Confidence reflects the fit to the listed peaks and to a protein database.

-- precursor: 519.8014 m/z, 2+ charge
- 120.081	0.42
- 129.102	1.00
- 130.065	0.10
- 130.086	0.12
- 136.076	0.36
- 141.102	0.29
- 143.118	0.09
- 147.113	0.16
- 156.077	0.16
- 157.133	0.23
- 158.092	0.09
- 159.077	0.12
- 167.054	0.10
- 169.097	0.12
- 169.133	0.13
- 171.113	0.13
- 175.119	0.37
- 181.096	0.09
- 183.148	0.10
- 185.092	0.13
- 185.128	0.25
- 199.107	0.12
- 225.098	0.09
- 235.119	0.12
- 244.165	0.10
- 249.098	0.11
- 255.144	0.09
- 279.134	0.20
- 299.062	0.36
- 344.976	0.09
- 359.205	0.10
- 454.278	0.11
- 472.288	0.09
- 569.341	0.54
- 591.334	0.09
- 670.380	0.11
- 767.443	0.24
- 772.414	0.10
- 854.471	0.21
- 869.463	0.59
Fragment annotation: 175.119: y1 +R; 359.205: y3 +SP; 472.288: y4 +I; 569.341: y5 +P; 670.380: y6 +T; 854.471: y8 +SP; 185.128: b2 +IA; 767.443: b8; 158.092: y1-NH3; 255.144: y2-NH3; 454.278: y4-H2O; 157.133: a2; 244.165: a3
Best match: IASPTPISPR - firm, 99%
Mods: none
Formula: C46H79N13O14
Matched intensity: 32%
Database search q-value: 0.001
Measured neutral mass: 1037.588 Da
Cleavage: one end was not made by the enzyme
Residues the ladder does not order: I1-A2, S3-P4

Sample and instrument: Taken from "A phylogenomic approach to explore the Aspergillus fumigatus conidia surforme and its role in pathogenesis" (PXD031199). Sample conditions: material: conidial surface peptides (trypsin shaving); medium: potato dextrose agar. Proteolysis: trypsin. Instrument: Q Exactive HF.